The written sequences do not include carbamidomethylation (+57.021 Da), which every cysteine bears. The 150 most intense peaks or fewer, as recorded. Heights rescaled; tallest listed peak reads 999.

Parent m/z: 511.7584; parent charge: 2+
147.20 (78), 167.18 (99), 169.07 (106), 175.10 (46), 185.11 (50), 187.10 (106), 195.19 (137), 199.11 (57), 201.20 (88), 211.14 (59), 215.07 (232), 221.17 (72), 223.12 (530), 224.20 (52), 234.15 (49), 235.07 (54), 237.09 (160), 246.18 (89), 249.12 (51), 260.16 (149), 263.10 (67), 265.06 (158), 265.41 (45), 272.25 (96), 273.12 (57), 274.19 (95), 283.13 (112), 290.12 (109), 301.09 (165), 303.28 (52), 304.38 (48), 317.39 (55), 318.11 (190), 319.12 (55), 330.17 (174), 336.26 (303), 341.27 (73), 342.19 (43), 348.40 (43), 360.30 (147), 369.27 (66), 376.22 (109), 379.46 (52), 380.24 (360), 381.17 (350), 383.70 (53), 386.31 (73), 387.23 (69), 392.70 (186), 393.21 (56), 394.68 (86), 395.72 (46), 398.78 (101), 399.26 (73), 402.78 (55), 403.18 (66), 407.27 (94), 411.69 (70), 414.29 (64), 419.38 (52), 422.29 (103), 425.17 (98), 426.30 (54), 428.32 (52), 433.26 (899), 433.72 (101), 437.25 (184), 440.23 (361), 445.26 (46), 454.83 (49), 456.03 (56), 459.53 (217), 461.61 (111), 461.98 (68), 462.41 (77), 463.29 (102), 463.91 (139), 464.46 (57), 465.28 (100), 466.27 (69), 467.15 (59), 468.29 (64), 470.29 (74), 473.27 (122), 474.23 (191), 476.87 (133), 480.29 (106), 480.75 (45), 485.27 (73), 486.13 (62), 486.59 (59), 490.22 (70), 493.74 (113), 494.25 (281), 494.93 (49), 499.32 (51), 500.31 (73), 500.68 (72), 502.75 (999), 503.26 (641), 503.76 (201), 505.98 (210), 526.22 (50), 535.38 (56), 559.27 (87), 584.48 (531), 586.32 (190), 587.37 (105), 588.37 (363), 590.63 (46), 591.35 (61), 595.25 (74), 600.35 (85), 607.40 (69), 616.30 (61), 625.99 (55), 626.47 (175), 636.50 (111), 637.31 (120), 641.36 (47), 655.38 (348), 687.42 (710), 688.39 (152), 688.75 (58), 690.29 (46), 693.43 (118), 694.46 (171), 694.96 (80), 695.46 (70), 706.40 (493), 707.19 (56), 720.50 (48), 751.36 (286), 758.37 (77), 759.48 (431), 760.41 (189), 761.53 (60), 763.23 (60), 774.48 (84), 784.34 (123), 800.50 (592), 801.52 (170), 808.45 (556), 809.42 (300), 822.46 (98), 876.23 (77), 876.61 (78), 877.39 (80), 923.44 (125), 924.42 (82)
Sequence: VDDGTQFLK
How sure: good
Chemical formula: C45H71N11O16
Calculated mass: 1021.5080 Da
Cleavages seen: 8 of 8
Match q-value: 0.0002
Protein's organism: Prymnesium parvum
Precursor neutral mass: 1021.502 Da
Interpreted peaks:
mz,ion
147.20,y1
187.10,a2
215.07,b2
260.16,y2
330.17,b3
407.27,y3
470.29,b5-H2O
502.75,precursor-H2O^2
535.38,y4
616.30,b6
636.50,y5
693.43,y6
763.23,b7
808.45,y7
809.42,y7 13C
923.44,y8
924.42,y8 13C

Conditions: Source organism: Prymnesium parvum. The sample: strain: 12B1; material: lyophilized cell pellet; extract: tryptic peptides (urea/SDS lysate). enzyme=trypsin. Instrument = Orbitrap Fusion; fragmentation = CID. Fragments were measured at unit resolution, so match them within 0.5 m/z.